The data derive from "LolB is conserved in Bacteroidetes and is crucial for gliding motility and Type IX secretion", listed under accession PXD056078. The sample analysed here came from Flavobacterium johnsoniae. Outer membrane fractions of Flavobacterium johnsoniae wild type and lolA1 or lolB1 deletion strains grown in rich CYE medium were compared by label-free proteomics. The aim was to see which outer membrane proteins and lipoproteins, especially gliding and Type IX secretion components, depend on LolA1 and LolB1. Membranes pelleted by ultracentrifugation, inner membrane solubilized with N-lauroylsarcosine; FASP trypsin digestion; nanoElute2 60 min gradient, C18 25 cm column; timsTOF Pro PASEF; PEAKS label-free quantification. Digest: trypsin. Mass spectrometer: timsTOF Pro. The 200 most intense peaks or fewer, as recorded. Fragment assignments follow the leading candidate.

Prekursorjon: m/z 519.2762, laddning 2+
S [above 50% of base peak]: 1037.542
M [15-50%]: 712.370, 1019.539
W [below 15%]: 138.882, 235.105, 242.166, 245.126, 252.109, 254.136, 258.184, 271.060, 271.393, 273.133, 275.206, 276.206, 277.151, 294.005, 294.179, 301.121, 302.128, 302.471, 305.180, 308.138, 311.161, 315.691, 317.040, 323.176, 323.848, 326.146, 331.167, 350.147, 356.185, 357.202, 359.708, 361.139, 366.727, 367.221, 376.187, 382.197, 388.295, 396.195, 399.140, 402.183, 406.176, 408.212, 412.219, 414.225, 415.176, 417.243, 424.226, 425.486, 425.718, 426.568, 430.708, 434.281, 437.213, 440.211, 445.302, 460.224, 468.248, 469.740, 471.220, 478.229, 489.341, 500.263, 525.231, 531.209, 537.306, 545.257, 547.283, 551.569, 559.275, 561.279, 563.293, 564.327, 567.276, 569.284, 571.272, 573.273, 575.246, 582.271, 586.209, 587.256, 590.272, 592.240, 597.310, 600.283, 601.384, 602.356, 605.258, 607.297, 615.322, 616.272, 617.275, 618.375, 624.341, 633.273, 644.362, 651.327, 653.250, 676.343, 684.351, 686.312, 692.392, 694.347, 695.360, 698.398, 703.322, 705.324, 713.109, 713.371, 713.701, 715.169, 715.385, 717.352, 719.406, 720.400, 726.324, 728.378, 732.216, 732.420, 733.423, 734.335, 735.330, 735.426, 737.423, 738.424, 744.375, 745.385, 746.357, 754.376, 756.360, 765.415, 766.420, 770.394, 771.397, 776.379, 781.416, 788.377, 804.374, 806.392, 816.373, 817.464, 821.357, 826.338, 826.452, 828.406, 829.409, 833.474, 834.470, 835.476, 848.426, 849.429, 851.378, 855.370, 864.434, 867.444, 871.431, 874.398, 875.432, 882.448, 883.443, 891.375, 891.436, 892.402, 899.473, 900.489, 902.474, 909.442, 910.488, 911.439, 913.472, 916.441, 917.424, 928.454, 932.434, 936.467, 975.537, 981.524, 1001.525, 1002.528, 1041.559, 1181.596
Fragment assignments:
| m/z | ion |
|---|---|
| 273.133 | a2 |
| 277.151 | y2-NH3 |
| 294.179 | y2 |
| 437.213 | b7-H2O^2 |
| 537.306 | y4 |
| 616.272 | b5 |
| 617.275 | b5 13C |
| 624.341 | y5 |
| 719.406 | y6-H2O |
| 720.400 | y6-NH3 |
| 737.423 | y6 |
| 738.424 | y6 13C |
| 744.375 | b6 |
| 745.385 | b6 13C |
| 874.398 | b7-NH3 |
| 891.436 | b7 |
| 900.489 | y7 |
| 1037.542 | prec |
Ranking:
1. HYLSDKFK, probability 45%
2. HYISDKFK, probability 45%
Leucine and isoleucine cannot be told apart here.
Observed mass: 1036.538 Da
Further peaks fit a co-eluting peptide: TSHPFYTGK [z=2] - b3 326.146, y4 468.248, y6 712.370, y7 849.429, y8 936.467